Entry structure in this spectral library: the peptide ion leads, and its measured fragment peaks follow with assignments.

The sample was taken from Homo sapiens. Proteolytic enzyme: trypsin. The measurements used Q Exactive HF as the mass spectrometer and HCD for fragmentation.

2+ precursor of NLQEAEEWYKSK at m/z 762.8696
• 129.0657 | 2
• 129.1023 | 23 (y1-H2O)
• 130.0863 | 4 (y1-NH3)
• 131.1181 | 3
• 136.0759 | 5 (Imm-Y)
• 141.1019 | 3
• 147.1128 | 8 (y1)
• 155.1179 | 9
• 159.0915 | 4 (Imm-W)
• 159.1126 | 2
• 183.1126 | 16
• 187.1440 | 6
• 200.1391 | 100 (a2)
• 201.0869 | 4 (int EA)
• 211.1078 | 2 (b2-NH3)
• 213.0868 | 2
• 215.1387 | 2
• 216.1342 | 5 (y2-H2O)
• 225.1237 | 2
• 228.1340 | 29 (b2)
• 230.1128 | 4 (int QE-CO)
• 234.1445 | 25 (y2)
• 240.0984 | 3 (int QE-H2O)
• 241.0815 | 5 (int EE-H2O)
• 242.1496 | 7 (int LQ)
• 245.1604 | 4
• 252.1340 | 2
• 258.1082 | 14 (int QE)
• 259.0924 | 3 (int EE)
• 270.1450 | 2
• 292.1646 | 7 (int YK)
• 303.3680 | 5
• 312.1183 | 5 (int EAE-H2O)
• 316.1288 | 3 (int EW)
• 321.1550 | 2
• 322.1368 | 3
• 329.1448 | 4 (int QEA)
• 330.1288 | 4 (int EAE)
• 338.1815 | 3 (b3-H2O)
• 339.1651 | 7 (b3-NH3)
• 344.2285 | 4 (y3-H2O)
• 350.1485 | 3 (int WY)
• 356.1921 | 23 (b3)
• 362.2391 | 19 (y3)
• 371.1919 | 3 (int LQE)
• 381.1772 | 4
• 399.1868 | 2
• 427.1614 | 2 (int EEW-H2O)
• 441.1605 | 4
• 445.1719 | 2 (int EEW)
• 459.1736 | 2 (int EAEE)
• 468.2099 | 3 (b4-NH3)
• 478.2443 | 2 (int WYK)
• 485.2347 | 8 (b4)
• 516.2100 | 3 (int AEEW)
• 525.3027 | 18 (y4)
• 539.2448 | 3 (b5-NH3)
• 556.2727 | 2 (b5)
• 570.2059 | 4
• 576.2746 | 2 (y9-H2O(2+))
• 585.2844 | 2
• 595.3199 | 2
• 627.2393 | 2
• 631.3010 | 4
• 631.7957 | 5
• 640.3009 | 16 (y10-H2O(2+))
• 640.7956 | 24 (y10-NH3(2+))
• 645.2492 | 4
• 649.3089 | 6 (y10(2+))
• 651.2758 | 2
• 654.2972 | 2
• 679.2737 | 2
• 688.3321 | 3
• 702.3287 | 3
• 705.8521 | 6 (y11(2+))
• 710.8403 | 7
• 711.3780 | 14 (y5)
• 745.3430 | 2
• 754.3577 | 3 (parent-NH3(2+))
• 756.2870 | 2
• 808.3190 | 3
• 814.3611 | 2 (b7)
• 822.4142 | 3 (y6-H2O)
• 840.4243 | 14 (y6)
• 936.3861 | 2
• 951.4515 | 3 (y7-H2O)
• 969.4677 | 16 (y7)
• 975.5009 | 2
• 1022.4930 | 2 (y8-H2O)
• 1023.4567 | 3
• 1040.5033 | 30 (y8)
• 1134.4811 | 2
• 1151.5286 | 10 (y9-H2O)
• 1169.5455 | 35 (y9)
• 1179.5331 | 3
• 1262.5746 | 2
• 1279.5928 | 6 (y10-H2O)
• 1280.5813 | 20 (y10-NH3)
• 1297.6041 | 22 (y10)
• 1420.6659 | 2
Assignment confidence: near certain

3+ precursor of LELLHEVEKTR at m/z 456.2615
• 102.0555 | 5 (Imm-E)
• 129.1025 | 12
• 158.0925 | 2 (y1-NH3)
• 175.1193 | 33 (y1)
• 197.1285 | 9
• 199.1807 | 100
• 207.8201 | 7
• 215.1391 | 40 (a2)
• 225.1228 | 2 (b2-H2O)
• 227.1756 | 23
• 243.1340 | 14 (b2)
• 257.1604 | 3
• 274.1870 | 12
• 285.1556 | 2
• 323.1349 | 33
• 341.1463 | 3
• 343.7194 | 9
• 356.2225 | 2 (b3)
• 373.2551 | 17
• 399.7252 | 2
• 436.2193 | 5
• 440.7343 | 3 (y7-H2O(2+))
• 441.2298 | 2 (y7-NH3(2+))
• 449.7398 | 13 (y7(2+))
• 497.2820 | 2 (y8-H2O(2+))
• 501.3125 | 10
• 506.2831 | 46 (y8(2+))
• 541.3074 | 3
• 547.2511 | 8
• 552.7956 | 15
• 553.2905 | 8
• 558.3356 | 66
• 561.7993 | 87
• 570.8045 | 64
• 604.2712 | 3
• 618.3362 | 2 (y10-H2O(2+))
• 622.2823 | 5
• 627.3472 | 27 (y10(2+))
• 639.3135 | 2
• 686.4317 | 6
• 750.3403 | 2
• 898.4750 | 27 (y7)
• 1011.5615 | 15 (y8)
Assignment confidence: near certain

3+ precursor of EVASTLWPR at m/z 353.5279
• 74.0607 | 8
• 84.0449 | 4
• 84.0813 | 19
• 86.0970 | 100 (Imm-L/I)
• 88.0398 | 2
• 98.0606 | 1
• 102.0552 | 3 (a1)
• 107.0496 | 4
• 110.0715 | 2
• 112.0875 | 2
• 116.0710 | 6
• 120.0810 | 16
• 129.1024 | 11
• 130.0653 | 8
• 130.0865 | 14
• 132.0809 | 24
• 136.0759 | 2
• 143.0817 | 5
• 143.1180 | 2
• 144.0808 | 5
• 147.1130 | 13
• 155.0161 | 3
• 155.1180 | 2
• 158.0601 | 2
• 159.0917 | 44 (Imm-W)
• 160.0762 | 2
• 161.0924 | 5
• 169.1340 | 3
• 170.0601 | 63
• 171.0770 | 1
• 173.1285 | 9
• 175.1190 | 7 (y1)
• 177.1021 | 3
• 187.0867 | 3
• 187.1440 | 4
• 189.0871 | 4
• 197.1286 | 4
• 199.1080 | 1
• 200.1433 | 4
• 201.1235 | 5 (a2)
• 207.1984 | 2
• 211.1187 | 2
• 213.1115 | 1
• 215.1382 | 3
• 227.1544 | 2
• 229.6261 | 2 (y3(2+))
• 250.0900 | 2
• 254.1608 | 3
• 255.1490 | 10
• 267.1159 | 37
• 272.1754 | 8
• 283.1445 | 5
• 284.1436 | 3
• 284.1593 | 2
• 286.1672 | 1 (y4(2+))
• 288.2031 | 7
• 294.1465 | 2
• 300.1704 | 2
• 303.3448 | 1
• 312.1345 | 4
• 324.1691 | 4
• 330.1475 | 2
• 335.2043 | 2
• 336.6911 | 2 (y5(2+))
• 339.7064 | 2
• 340.1327 | 5
• 347.8521 | 3
• 368.2169 | 5
• 370.1780 | 2
• 401.2861 | 3
• 425.2190 | 4
• 440.2336 | 2 (y3-H2O)
• 441.2170 | 6 (y3-NH3)
• 441.7480 | 4
• 443.2286 | 2
• 453.2130 | 4
• 458.2427 | 32 (y3)
• 460.2382 | 2
• 471.2229 | 3
• 472.3229 | 2
• 514.3115 | 2
• 527.2584 | 3
• 571.3275 | 13 (y4)
• 585.3032 | 5
• 593.3414 | 2
• 656.3416 | 2
• 672.3745 | 7 (y5)
• 706.3636 | 2
• 759.4074 | 13 (y6)
Assignment confidence: very likely

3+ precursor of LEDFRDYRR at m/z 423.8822
• 102.0557 | 3 (Imm-E)
• 112.0871 | 5 (Imm-R-NH3)
• 115.0870 | 2
• 120.0809 | 4 (Imm-F)
• 129.1026 | 5
• 136.0758 | 6 (Imm-Y)
• 147.1133 | 2
• 157.1092 | 3 (y1-H2O)
• 158.0929 | 2 (y1-NH3)
• 169.1335 | 5
• 173.1276 | 3
• 175.1190 | 25 (y1)
• 197.1284 | 2
• 210.0250 | 2
• 212.0211 | 2
• 215.1386 | 9 (a2)
• 217.1372 | 5
• 230.1273 | 2
• 239.1319 | 7 (y3-NH3(2+))
• 243.1340 | 2 (b2)
• 247.6452 | 100 (y3(2+))
• 287.1493 | 2
• 303.1452 | 4
• 303.3534 | 3
• 304.8324 | 4 (y6(3+))
• 305.1602 | 3 (y4(2+))
• 314.1910 | 2 (y2-NH3)
• 320.1702 | 2 (int YR)
• 338.1828 | 5
• 343.1741 | 2 (y7(3+))
• 347.2187 | 3
• 358.1585 | 2 (b3)
• 378.6915 | 3
• 414.2466 | 1
• 419.2032 | 10 (int DFR)
• 426.7297 | 5
• 427.2246 | 3
• 447.7374 | 3 (y6-H2O(2+))
• 448.2312 | 9 (y6-NH3(2+))
• 450.2119 | 2
• 456.7437 | 10 (y6(2+))
• 484.7399 | 2
• 494.2834 | 1 (y3)
• 500.7294 | 2
• 505.2511 | 3 (y7-H2O(2+))
• 505.7458 | 7 (y7-NH3(2+))
• 514.2558 | 6 (y7(2+))
• 534.2322 | 2 (int DFRD)
• 539.7588 | 2
• 548.7611 | 4
• 549.2626 | 4
• 557.2701 | 2
• 557.7686 | 3
• 561.2609 | 4
• 569.7778 | 5 (y8-H2O(2+))
• 570.2675 | 15 (y8-NH3(2+))
• 578.7814 | 8 (y8(2+))
• 590.3244 | 2
• 604.3293 | 7
• 620.3350 | 2
• 647.3713 | 1
• 661.3509 | 3
• 663.2761 | 2
• 704.3713 | 8
• 735.3739 | 8
• 776.3574 | 19 (b6)
• 940.4131 | 2
Assignment confidence: near certain